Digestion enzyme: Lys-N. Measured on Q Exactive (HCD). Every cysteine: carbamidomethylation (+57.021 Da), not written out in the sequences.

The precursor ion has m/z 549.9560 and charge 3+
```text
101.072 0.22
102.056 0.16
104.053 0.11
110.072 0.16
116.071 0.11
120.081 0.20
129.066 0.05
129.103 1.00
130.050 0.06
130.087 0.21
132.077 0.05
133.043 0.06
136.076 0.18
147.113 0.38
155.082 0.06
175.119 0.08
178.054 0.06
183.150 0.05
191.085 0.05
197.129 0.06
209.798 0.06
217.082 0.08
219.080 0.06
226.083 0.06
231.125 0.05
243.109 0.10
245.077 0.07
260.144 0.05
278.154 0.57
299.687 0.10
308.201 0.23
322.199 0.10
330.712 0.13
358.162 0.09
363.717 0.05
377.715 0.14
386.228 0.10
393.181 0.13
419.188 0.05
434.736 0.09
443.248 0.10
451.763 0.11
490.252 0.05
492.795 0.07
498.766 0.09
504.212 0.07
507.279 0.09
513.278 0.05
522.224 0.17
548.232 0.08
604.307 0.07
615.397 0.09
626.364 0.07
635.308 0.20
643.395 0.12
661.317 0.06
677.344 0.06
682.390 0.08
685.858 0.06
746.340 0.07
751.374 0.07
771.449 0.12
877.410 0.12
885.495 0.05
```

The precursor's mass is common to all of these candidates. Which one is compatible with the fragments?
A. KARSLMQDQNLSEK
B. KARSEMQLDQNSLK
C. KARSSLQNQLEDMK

Selected: C, KARSSLQNQLEDMK. Series b and y, matched ions: 2 for A, 2 for B and 15 for C.

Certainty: secure
Assignments: 147.113: y1, 278.154: y2, 393.181: y3, 522.224: y4, 635.308: y5, 877.410: y7, 643.395: b6, 322.199: b6++, 771.449: b7, 386.228: b7++, 885.495: b8, 443.248: b8++, 507.279: b9++, 685.858: b12++, 751.374: b13++, 129.103: y1-H2O, 130.087: y1-NH3, 260.144: y2-H2O, 504.212: y4-H2O, 746.340: y6-NH3, 513.278: b5-NH3, 626.364: b6-NH3, 377.715: b7-NH3++, 434.736: b8-NH3++, 498.766: b9-NH3++, 677.344: b12-NH3++, 615.397: a6, 217.082: internal-ED-CO, 243.109: internal-QN, 245.077: internal-ED, 358.162: internal-LED, 101.072: imm Q, 102.056: imm E, 104.053: imm M